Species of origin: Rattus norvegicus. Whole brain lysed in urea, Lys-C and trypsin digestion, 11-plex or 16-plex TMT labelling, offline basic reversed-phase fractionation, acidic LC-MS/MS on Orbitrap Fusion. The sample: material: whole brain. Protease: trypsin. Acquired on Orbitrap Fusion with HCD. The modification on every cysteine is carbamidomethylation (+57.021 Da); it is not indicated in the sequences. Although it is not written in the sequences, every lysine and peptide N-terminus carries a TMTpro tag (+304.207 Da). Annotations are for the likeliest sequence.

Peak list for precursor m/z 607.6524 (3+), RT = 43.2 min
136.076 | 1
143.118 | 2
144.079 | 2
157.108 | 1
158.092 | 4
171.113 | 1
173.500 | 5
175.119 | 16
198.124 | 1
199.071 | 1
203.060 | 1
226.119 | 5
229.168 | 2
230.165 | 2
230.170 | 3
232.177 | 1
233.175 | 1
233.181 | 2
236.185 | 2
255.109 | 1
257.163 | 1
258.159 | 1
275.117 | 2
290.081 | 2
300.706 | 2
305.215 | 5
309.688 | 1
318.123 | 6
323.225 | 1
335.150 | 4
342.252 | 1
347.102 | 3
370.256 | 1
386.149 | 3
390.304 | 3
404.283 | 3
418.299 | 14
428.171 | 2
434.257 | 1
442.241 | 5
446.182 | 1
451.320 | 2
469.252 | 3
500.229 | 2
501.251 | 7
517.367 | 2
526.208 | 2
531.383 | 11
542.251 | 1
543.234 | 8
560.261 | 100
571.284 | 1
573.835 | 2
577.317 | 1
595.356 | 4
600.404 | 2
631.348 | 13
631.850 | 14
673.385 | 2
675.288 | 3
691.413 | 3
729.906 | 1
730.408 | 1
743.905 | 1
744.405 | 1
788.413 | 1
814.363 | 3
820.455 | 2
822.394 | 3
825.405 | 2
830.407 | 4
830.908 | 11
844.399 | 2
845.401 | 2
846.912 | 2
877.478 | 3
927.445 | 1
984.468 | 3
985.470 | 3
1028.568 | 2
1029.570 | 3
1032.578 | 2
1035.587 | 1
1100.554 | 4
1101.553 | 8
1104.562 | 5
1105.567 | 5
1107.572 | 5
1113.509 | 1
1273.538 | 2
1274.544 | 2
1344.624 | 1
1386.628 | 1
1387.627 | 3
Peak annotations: int. GL-CO at 143.118; y1-H2O at 157.108; y1-NH3 at 158.092; int. GL at 171.113; y1 at 175.119; int. PQ-CO at 198.124; int. PQ at 226.119; int. CE at 290.081; tag ion at 305.215; y2-NH3 at 318.123; y2 at 335.150; int. CEG at 347.102; int. PQC at 386.149; a1 at 390.304; b1 at 418.299; int. GLRD at 442.241; y3-NH3 at 446.182; y8++ at 501.251; b2 at 531.383; y4-H2O at 542.251; y4-NH3 at 543.234; y4 at 560.261; b7++ at 573.835; b8++ at 631.348; b8++ isotope at 631.850; y5 at 675.288; b3 at 691.413; b10++ at 743.905; b10++ isotope at 744.405; y6-NH3 at 814.363; b4 at 820.455; b5 at 877.478; y7-NH3 at 927.445; y8-NH3 at 984.468; y8-NH3 isotope at 985.470; y9-NH3 at 1113.509; y10-NH3 at 1273.538; y10-NH3 isotope at 1274.544; y11-NH3 at 1386.628
Possible sequences:
1. LLCEGLRDPQCR, probability 0.99
Modified residues: only the fixed ones; Elemental formula: C69[13C]7H130N22[15N]2O23S2; Theoretical neutral mass: 1819.9358 Da; Share of listed intensity explained: 67%; Species: Rattus norvegicus; Measured neutral mass: 1819.935 Da; Stretches of unproven order: L6-R7, P9-Q10